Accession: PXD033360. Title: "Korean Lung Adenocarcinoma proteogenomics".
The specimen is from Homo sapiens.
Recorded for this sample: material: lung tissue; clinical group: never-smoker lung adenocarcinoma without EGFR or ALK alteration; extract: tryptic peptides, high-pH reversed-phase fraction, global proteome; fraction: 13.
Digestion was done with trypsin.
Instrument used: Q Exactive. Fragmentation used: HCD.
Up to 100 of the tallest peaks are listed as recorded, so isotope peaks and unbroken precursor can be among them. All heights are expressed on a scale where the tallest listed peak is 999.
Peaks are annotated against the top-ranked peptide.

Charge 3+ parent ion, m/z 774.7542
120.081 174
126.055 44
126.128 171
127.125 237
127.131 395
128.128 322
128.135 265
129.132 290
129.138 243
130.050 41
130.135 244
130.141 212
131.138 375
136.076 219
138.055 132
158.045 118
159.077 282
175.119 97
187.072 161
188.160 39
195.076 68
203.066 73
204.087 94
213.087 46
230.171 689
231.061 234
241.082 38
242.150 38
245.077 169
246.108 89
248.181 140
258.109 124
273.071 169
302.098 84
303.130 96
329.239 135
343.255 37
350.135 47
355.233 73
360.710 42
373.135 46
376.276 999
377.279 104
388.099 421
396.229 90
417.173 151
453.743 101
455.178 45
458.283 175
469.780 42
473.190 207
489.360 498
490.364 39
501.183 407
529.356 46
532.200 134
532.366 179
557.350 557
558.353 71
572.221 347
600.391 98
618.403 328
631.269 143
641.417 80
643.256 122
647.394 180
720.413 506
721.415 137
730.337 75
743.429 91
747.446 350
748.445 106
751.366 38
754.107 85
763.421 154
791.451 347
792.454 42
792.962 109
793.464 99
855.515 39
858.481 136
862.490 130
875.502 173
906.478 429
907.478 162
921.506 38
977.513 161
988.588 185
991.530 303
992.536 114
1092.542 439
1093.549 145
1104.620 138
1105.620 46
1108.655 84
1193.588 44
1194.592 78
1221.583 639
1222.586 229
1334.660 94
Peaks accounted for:
y1+: 376.276
tag ion: 230.171
b9+: 1221.583
b3+: 557.350
b4+: 720.413
y2+: 489.360
b8+: 1092.542
b6+: 906.478
reporter ion: 127.131
reporter ion: 131.138
y4+: 747.446
b5+: 791.451
y3+: 618.403
reporter ion: 128.128
reporter ion: 129.132
internal AD-CO: 159.077
reporter ion: 128.135
reporter ion: 130.135
reporter ion: 129.138
reporter ion: 127.125
b9+ M+1: 1222.586
Imm-Y: 136.076
reporter ion: 130.141
y6+: 988.588
b2+: 458.283
y5+: 875.502
reporter ion: 126.128
internal DE: 245.077
b6+ M+1: 907.478
b7+: 977.513
internal AD: 187.072
b8+ M+1: 1093.549
b4+ M+1: 721.415
y5-NH3+: 858.481
b1+: 329.239
internal QE: 258.109
y4+ M+1: 748.445
y1+ M+1: 377.279
y3-H2O+: 600.391
b10+: 1334.660
internal DAD: 302.098
internal ILQ: 355.233
b3+ M+1: 558.353
internal YAD: 350.135
internal ADAD: 373.135
a3+: 529.356
a9+: 1193.588
b5+ M+1: 792.454
y2+ M+1: 490.364
internal LQ: 242.150
Putative IDs:
- [+229.1629]-VEVYADADEILQEEIK[+229.1629] 99%
PTMs: a TMT 6/10/11-plex tag on the N-terminus and a TMT 6/10/11-plex tag on K16; Error: -0.0 ppm; Share of listed intensity explained: 67%; Bonds covered: 15 of 15; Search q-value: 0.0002; Protein's organism: Homo sapiens; Order not fixed by the main ion series: none